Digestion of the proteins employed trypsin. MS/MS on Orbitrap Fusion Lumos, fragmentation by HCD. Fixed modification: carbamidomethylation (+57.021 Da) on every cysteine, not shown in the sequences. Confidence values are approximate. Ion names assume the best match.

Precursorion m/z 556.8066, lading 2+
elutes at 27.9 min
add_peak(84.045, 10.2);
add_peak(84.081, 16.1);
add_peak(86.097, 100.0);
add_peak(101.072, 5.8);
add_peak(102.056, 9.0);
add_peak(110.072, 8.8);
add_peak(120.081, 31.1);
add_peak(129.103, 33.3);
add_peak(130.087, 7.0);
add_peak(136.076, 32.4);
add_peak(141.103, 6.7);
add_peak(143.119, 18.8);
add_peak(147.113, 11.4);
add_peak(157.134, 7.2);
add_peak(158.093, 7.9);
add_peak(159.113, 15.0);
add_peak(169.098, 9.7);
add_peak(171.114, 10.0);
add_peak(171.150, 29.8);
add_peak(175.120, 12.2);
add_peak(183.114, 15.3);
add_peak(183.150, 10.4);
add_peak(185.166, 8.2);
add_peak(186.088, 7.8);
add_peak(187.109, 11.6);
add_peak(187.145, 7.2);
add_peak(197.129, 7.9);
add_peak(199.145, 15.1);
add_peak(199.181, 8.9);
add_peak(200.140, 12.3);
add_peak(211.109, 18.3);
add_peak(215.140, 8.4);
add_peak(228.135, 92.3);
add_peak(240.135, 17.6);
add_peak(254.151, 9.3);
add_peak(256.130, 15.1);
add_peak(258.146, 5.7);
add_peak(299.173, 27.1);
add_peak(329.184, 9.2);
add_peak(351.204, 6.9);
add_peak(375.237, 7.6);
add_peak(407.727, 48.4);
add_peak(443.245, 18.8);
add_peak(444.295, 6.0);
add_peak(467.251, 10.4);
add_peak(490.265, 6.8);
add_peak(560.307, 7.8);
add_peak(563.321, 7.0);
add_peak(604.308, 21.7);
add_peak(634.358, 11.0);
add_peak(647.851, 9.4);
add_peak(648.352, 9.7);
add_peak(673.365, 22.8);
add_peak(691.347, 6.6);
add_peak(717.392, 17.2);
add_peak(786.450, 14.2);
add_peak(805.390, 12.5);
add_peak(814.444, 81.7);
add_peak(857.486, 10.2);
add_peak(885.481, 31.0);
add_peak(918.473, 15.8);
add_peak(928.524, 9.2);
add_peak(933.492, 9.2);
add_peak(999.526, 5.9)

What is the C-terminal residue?
Arginine [R].

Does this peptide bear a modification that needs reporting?
Negative.

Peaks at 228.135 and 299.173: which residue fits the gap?
The match is alanine (A): gap 71.038, residue mass 71.037.

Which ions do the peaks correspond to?
y1 +R at 175.120, y3 +LS at 375.237, y4 +D at 490.265, y5 +N at 604.308, y6 +I at 717.392, y7 +P at 814.444, y7 2+ at 407.727, y8 +A at 885.481, y8 2+ at 443.245, y9 +N at 999.526, b2 +LN at 228.135, b3 +A at 299.173, y1-NH3 at 158.093, b2-NH3 at 211.109, a2 at 200.140, AP-CO internal at 141.103, AP internal at 169.098, NA internal at 186.088, Imm-L/I at 86.097

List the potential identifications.
1. LNAPINDLSR 99%

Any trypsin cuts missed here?
No site was missed.

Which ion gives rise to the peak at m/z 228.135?
The peak at m/z 228.135 belongs to b2, i.e. the first 2 residues (LN), charge 1+.

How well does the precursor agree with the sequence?
Expected m/z 556.8066; deviation +0.1 ppm.

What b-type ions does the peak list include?
b2 and b3.